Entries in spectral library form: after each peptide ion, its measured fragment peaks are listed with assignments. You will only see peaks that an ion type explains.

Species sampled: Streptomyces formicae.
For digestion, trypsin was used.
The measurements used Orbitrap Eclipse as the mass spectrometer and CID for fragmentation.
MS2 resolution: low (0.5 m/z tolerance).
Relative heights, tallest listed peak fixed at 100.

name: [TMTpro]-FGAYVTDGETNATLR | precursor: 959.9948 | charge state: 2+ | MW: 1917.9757
mass/charge	I(rel) (%)	annotation
861.4	100	y8
1059.5	92	y10-H2O
1058.5	65	b7
843.5	28	y8-H2O
842.5	26	b5
1077.5	23	y10
743.4	19	b4
452.3	19	b1
580.3	19	b3
1467.7	15	y14
1176.6	14	y11
675.4	13	y6
509.3	12	b2
1244.6	10	b9
581.4	9	b3 isotope
715.4	9	a4
925.5	8	b6-H2O
424.3	7	a1
1339.6	7	y12
453.3	5	b1 isotope
976.5	5	y9
Confidence: 99%

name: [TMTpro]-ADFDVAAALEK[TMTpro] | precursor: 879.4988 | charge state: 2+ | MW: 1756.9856
mass/charge	I(rel) (%)	annotation
753.4	100	b4
1005.6	73	y7
1267.7	71	y9
1307.6	59	b10
1065.5	59	b8
906.5	50	y6
994.5	50	b7
835.5	49	y5
852.4	49	b5
451.3	48	y1
693.5	47	y3
923.4	47	b6
764.4	45	y4
491.3	43	b2
1178.6	40	b9
580.4	39	y2
1382.7	30	y10
853.5	21	b5 isotope
1120.6	19	y8
870.5	18	precursor-H2O++
905.5	17	b6-H2O
1066.5	14	b8 isotope
1268.7	13	y9 isotope
376.2	12	b1
765.4	10	y4 isotope
907.5	10	y6 isotope
995.5	9	b7 isotope
1308.6	9	b10 isotope
1006.6	8	y7 isotope
924.5	8	b6 isotope
818.4	8	y5-NH3
638.2	7	b3
1179.5	7	b9 isotope
1102.5	6	y8-H2O
418.3	6	y5++
836.5	5	y5 isotope
Confidence: 99%

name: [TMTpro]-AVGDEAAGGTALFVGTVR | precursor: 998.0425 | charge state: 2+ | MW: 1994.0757
mass/charge	I(rel) (%)	annotation
647.4	100	b4
1620.8	87	b15
1348.7	67	y14
376.2	62	b1
475.3	56	b2
648.3	47	b4 isotope
918.6	46	b7
776.4	44	b5
1219.6	35	y13
1464.7	34	b13
847.4	32	b6
1520.6	31	y16
1465.8	29	b13 isotope
1077.6	28	y11
919.5	24	b7 isotope
1148.5	21	y12
848.4	20	b6 isotope
1619.8	19	y17
975.3	19	b8
1133.5	18	b10
678.5	17	y6
1503.7	16	y16-NH3
476.3	16	b2 isotope
348.2	16	a1
377.2	14	b1 isotope
862.4	14	y8
531.3	13	y5
Confidence: 99%

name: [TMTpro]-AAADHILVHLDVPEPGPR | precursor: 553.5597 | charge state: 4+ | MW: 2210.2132
mass/charge	I(rel) (%)	annotation
487.7	100	b11+++
520.7	92	b12+++
652.3	56	y6
426.2	38	y4
518.5	31	b3
780.4	24	b12++
616.9	17	b9++
596.3	17	b14+++
411.6	16	b9+++
326.7	15	y6++
653.3	13	y6 isotope
866.4	11	y8
730.9	10	b11++
449.4	10	b10+++
498.7	10	b7++
751.4	9	y7
527.0	9	y14+++
385.7	9	b5++
633.4	7	b4
427.2	4	y4 isotope
538.3	4	y5-NH3
867.4	3	y8 isotope
Confidence: 99%